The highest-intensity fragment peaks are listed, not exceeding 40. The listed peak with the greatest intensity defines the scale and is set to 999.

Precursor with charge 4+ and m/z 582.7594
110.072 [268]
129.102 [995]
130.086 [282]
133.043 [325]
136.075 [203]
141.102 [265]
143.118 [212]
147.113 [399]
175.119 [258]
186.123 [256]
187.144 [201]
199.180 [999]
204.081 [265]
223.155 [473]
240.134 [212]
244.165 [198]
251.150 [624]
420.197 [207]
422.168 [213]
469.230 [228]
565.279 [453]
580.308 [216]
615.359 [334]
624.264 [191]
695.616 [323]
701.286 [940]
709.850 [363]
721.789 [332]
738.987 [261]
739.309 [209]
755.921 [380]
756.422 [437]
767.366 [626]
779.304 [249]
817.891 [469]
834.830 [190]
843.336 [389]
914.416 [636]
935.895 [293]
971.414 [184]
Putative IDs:
#1 IIC[Carbamidomethyl]AK[Carbamidomethyl]QDSC[Carbamidomethyl]RSELC[Carbamidomethyl]QC[Carbamidomethyl]DK (confidence 55%)
#2 [Carbamidomethyl]-IIC[Carbamidomethyl]AKQDSC[Carbamidomethyl]RSELC[Carbamidomethyl]QC[Carbamidomethyl]DK (confidence 30%)
Same sequence; the site is what is uncertain.
Protein match: Phospholipase A2 (PLA2G2A, A0A9L0RFD9)
Taxon: Equus caballus
Peaks accounted for (best match): [(147.113, "y1 +K"), (422.168, "y3 +C[Carbamidomethyl]D"), (721.789, "y11++"), (779.304, "y12++ +D"), (843.336, "y13++ +Q"), (935.895, "y14++ +K[Carbamidomethyl]"), (624.264, "y14+++"), (971.414, "y15++ +A"), (701.286, "y16+++ +C[Carbamidomethyl]"), (738.987, "y17+++ +I"), (129.102, "y1-H2O"), (130.086, "y1-NH3"), (834.830, "y13-NH3++"), (199.180, "a2"), (133.043, "imm. C(cam)")]

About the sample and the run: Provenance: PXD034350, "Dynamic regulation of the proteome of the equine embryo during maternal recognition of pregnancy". Sample origin: Equus caballus. Recorded for this sample: material: embryo (conceptus). The protein sample was treated with trypsin for digestion. Data were collected with HCD fragmentation on Q Exactive HF.